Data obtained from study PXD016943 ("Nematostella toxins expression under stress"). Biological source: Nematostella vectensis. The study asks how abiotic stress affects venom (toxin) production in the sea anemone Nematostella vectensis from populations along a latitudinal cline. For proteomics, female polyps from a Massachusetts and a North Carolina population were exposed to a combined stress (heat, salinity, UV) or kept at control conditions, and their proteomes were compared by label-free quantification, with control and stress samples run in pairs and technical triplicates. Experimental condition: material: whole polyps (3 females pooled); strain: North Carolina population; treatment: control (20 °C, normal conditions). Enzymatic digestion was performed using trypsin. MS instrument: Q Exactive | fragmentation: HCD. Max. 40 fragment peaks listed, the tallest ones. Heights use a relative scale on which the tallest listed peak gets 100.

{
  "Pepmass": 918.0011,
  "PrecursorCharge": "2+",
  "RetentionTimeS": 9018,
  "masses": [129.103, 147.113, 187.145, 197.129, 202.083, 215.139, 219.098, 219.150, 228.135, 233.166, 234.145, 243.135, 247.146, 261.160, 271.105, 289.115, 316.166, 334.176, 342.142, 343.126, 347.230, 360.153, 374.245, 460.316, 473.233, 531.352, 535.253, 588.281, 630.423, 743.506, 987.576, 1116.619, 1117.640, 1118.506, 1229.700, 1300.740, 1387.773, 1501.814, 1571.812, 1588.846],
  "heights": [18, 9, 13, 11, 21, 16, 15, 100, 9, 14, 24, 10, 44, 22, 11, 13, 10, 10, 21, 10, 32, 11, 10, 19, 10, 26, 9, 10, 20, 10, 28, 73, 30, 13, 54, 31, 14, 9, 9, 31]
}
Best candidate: FVSNSAIEDEIVALLSK 75%
Assignments: y1-H2O at 129.103, y1 at 147.113, int. SN at 202.083, int. IE-CO at 215.139, a2 at 219.150, y2 at 234.145, int. IE at 243.135, b2 at 247.146, int. SNS-H2O at 271.105, int. SNS at 289.115, b3-H2O at 316.166, b3 at 334.176, y3 at 347.230, int. SNSA at 360.153, y4 at 460.316, y5 at 531.352, b5 at 535.253, b6-H2O at 588.281, y6 at 630.423, y7 at 743.506, y9 at 987.576, y10 at 1116.619, y11 at 1229.700, y12 at 1300.740, y13 at 1387.773, y14 at 1501.814, y15-NH3 at 1571.812, y15 at 1588.846